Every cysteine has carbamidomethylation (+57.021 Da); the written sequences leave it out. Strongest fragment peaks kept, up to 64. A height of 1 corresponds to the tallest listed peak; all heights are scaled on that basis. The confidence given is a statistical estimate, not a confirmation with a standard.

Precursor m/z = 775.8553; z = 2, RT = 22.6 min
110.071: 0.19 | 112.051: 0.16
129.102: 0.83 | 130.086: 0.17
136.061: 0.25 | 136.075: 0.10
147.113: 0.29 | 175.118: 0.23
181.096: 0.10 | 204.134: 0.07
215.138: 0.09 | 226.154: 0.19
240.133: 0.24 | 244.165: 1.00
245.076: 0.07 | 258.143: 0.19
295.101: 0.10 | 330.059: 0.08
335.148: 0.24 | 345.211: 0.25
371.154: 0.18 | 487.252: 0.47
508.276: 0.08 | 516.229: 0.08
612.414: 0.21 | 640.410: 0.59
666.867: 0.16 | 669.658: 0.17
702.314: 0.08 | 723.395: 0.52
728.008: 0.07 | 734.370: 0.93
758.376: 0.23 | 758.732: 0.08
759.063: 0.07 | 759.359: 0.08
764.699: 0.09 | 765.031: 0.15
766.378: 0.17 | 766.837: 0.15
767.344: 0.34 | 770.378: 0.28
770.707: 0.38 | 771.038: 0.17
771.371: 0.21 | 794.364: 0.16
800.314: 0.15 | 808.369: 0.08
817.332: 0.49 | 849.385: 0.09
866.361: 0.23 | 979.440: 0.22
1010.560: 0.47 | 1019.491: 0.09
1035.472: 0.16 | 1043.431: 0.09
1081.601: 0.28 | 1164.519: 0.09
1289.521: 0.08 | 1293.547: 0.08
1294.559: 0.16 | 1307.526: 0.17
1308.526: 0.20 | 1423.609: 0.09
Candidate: KEEEWDPEYTPK (0.99)
PTMs: none
Theoretical neutral mass: 1549.6937 Da
Mass error: +1.5 ppm
Matched intensity: 46%
Cleavages seen: 9 of 11
Protein match: Bcl-2-associated transcription factor 1 (BCLAF1, Q9NYF8)
Position in protein: 831-842
Protein's organism: Homo sapiens
Measured neutral mass: 1549.696 Da
Order taken from the database: K1-E2, P7-E8
Labelled peaks: y1-H2O = 129.102, y1-NH3 = 130.086, Imm-Y = 136.075, y1 = 147.113, y2-H2O = 226.154, b2-H2O = 240.133, y2 = 244.165, b2 = 258.143, y3 = 345.211, y4 = 508.276, b4 = 516.229, b5 = 702.314, y6 = 734.370, prec-H2O 2+ = 766.837, prec-NH3 2+ = 767.344, b6-NH3 = 800.314, b6 = 817.332, y7 = 849.385, y8 = 1035.472, b8 = 1043.431, y9 = 1164.519, b10-H2O = 1289.521, y10 = 1293.547, b10 = 1307.526, b10 iso1 = 1308.526

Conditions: The sample was sourced from Homo sapiens. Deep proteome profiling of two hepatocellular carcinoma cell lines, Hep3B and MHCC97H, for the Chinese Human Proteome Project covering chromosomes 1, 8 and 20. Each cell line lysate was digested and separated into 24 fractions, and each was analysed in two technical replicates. Sample details: run type: fraction series; strain: Hep3B; material: cells; health: hepatocellular carcinoma; method: Q Exactive, data-dependent LC-MS/MS; fraction: fraction 14. For these spectra the fragmentation method was HCD.